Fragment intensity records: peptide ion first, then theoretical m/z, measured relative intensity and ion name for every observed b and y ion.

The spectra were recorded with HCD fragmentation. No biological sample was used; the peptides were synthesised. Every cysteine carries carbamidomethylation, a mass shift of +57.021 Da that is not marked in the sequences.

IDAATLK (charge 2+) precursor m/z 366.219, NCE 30
    (147.113, 0.33) (y1)
    (229.118, 0.19) (b2)
    (260.197, 0.25) (y2)
    (361.245, 0.17) (y3)
    (432.282, 0.11) (y4)
    (503.319, 0.37) (y5)
    (618.346, 1.00) (y6)

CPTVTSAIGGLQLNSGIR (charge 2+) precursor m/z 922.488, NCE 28
    (175.119, 0.05) (y1)
    (258.091, 0.10) (b2)
    (345.224, 0.02) (y3)
    (359.138, 0.26) (b3)
    (432.257, 0.06) (y4)
    (458.207, 0.22) (b4)
    (546.299, 0.10) (y5)
    (559.254, 0.16) (b5)
    (646.286, 0.06) (b6)
    (659.383, 0.10) (y6)
    (717.324, 0.15) (b7)
    (787.442, 0.15) (y7)
    (793.947, 0.02) (y16^2)
    (830.408, 0.17) (b8)
    (842.473, 0.02) (y17^2)
    (887.429, 0.07) (b9)
    (900.526, 0.08) (y8)
    (944.451, 0.02) (b10)
    (957.548, 0.28) (y9)
    (1014.569, 1.00) (y10)
    (1057.535, 0.05) (b11)
    (1127.653, 0.45) (y11)
    (1198.690, 0.20) (y12)
    (1285.722, 0.34) (y13)
    (1386.770, 0.65) (y14)
    (1485.838, 0.09) (y15)
    (1586.886, 0.05) (y16)

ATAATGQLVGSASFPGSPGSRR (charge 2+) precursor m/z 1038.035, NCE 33
    (175.119, 1.00) (y1)
    (601.294, 0.39) (b7)
    (681.350, 0.42) (y14^2)
    (714.378, 0.30) (b8)
    (813.433, 0.57) (y8)
    (813.446, 0.57) (b9)
    (830.432, 0.51) (y17^2)
    (880.956, 0.31) (y18^2)
    (1028.537, 0.47) (b12)
    (1118.570, 0.46) (y11)
    (1262.624, 0.47) (y13)
    (1262.638, 0.47) (b14)
    (1361.692, 0.33) (y14)
    (1900.951, 0.32) (b21)

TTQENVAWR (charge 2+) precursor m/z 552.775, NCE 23
    (175.119, 0.07) (y1)
    (203.103, 0.47) (b2)
    (331.161, 0.08) (b3)
    (361.198, 0.26) (y2)
    (432.235, 0.59) (y3)
    (451.728, 0.98) (y7^2)
    (460.204, 0.14) (b4)
    (502.251, 0.31) (y8^2)
    (531.304, 0.15) (y4)
    (574.247, 0.05) (b5)
    (645.347, 0.39) (y5)
    (673.315, 0.15) (b6)
    (744.352, 0.07) (b7)
    (774.389, 0.66) (y6)
    (902.448, 1.00) (y7)
    (930.432, 0.06) (b8)
    (1003.496, 0.04) (y8)

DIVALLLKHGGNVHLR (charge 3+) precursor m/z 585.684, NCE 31
    (175.119, 0.17) (y1)
    (229.118, 0.71) (b2)
    (288.203, 0.04) (y2)
    (328.187, 0.27) (b3)
    (376.712, 0.02) (y7^2)
    (399.224, 0.17) (b4)
    (425.262, 0.06) (y3)
    (445.241, 0.31) (y8^2)
    (509.289, 0.24) (y9^2)
    (512.308, 0.05) (b5)
    (524.330, 0.02) (y4)
    (565.831, 0.26) (y10^2)
    (616.362, 0.03) (b12^2)
    (622.373, 0.39) (y11^2)
    (665.896, 0.02) (b13^2)
    (678.915, 0.44) (y12^2)
    (695.395, 0.07) (y6)
    (714.433, 1.00) (y13^2)
    (734.425, 0.02) (b14^2)
    (752.416, 0.39) (y7)
    (763.968, 0.82) (y14^2)
    (889.475, 0.51) (y8)
    (1017.570, 0.13) (y9)
    (1130.654, 0.04) (y10)
    (1243.738, 0.02) (y11)

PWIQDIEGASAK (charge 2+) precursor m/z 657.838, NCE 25
    (147.113, 0.14) (y1)
    (218.150, 0.04) (y2)
    (284.139, 1.00) (b2)
    (305.182, 0.07) (y3)
    (376.219, 0.02) (y4)
    (397.223, 0.25) (b3)
    (433.241, 0.11) (y5)
    (516.272, 0.03) (y10^2)
    (525.282, 0.10) (b4)
    (562.283, 0.11) (y6)
    (609.312, 0.14) (y11^2)
    (640.309, 0.21) (b5)
    (675.367, 0.16) (y7)
    (753.393, 0.07) (b6)
    (790.394, 0.29) (y8)
    (882.436, 0.06) (b7)
    (918.453, 0.38) (y9)
    (1031.537, 0.59) (y10)
    (1217.616, 0.12) (y11)

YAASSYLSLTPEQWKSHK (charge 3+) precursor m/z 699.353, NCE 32
    (147.113, 0.06) (y1)
    (235.108, 1.00) (b2)
    (284.172, 0.09) (y2)
    (306.145, 0.18) (b3)
    (371.204, 0.16) (y3)
    (393.177, 0.04) (b4)
    (471.743, 0.01) (y7^2)
    (480.209, 0.03) (b5)
    (499.299, 0.12) (y4)
    (520.270, 0.28) (y8^2)
    (570.793, 0.14) (y9^2)
    (627.336, 0.04) (y10^2)
    (643.272, 0.02) (b6)
    (670.852, 0.15) (y11^2)
    (685.378, 0.12) (y5)
    (727.394, 0.13) (y12^2)
    (756.356, 0.05) (b7)
    (808.925, 0.07) (y13^2)
    (813.437, 0.08) (y6)
    (852.441, 0.06) (y14^2)
    (895.957, 0.09) (y15^2)
    (931.476, 0.14) (y16^2)
    (942.479, 0.05) (y7)
    (966.994, 0.06) (y17^2)
    (1039.532, 0.88) (y8)
    (1057.520, 0.02) (b10)
    (1140.580, 0.35) (y9)
    (1253.664, 0.12) (y10)
    (1340.696, 0.27) (y11)
    (1453.780, 0.06) (y12)
    (1616.843, 0.01) (y13)

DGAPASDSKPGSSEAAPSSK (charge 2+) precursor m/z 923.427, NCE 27
    (234.145, 0.06) (y2)
    (244.093, 0.05) (b3)
    (341.146, 0.04) (b4)
    (412.183, 0.05) (b5)
    (418.230, 0.55) (y4)
    (489.267, 0.09) (y5)
    (560.304, 0.08) (y6)
    (614.242, 0.12) (b7)
    (701.274, 0.09) (b8)
    (717.839, 0.04) (y15^2)
    (801.884, 1.00) (y17^2)
    (829.369, 0.16) (b9)
    (837.402, 0.10) (y18^2)
    (865.913, 0.51) (y19^2)
    (1017.485, 0.70) (y11)
    (1145.580, 0.05) (y12)
    (1232.612, 0.16) (y13)
    (1286.550, 0.05) (b14)
    (1347.639, 0.07) (y14)
    (1428.624, 0.26) (b16)
    (1434.671, 0.05) (y15)

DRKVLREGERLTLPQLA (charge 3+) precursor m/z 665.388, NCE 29
    (203.139, 0.88) (y2)
    (272.135, 0.30) (b2)
    (384.746, 0.58) (b6^2)
    (428.250, 0.72) (y4)
    (612.383, 0.21) (b5)
    (620.349, 0.44) (b10^2)
    (642.382, 0.63) (y6)
    (783.957, 0.44) (b13^2)
    (862.015, 1.00) (y15^2)
    (896.513, 0.68) (b15^2)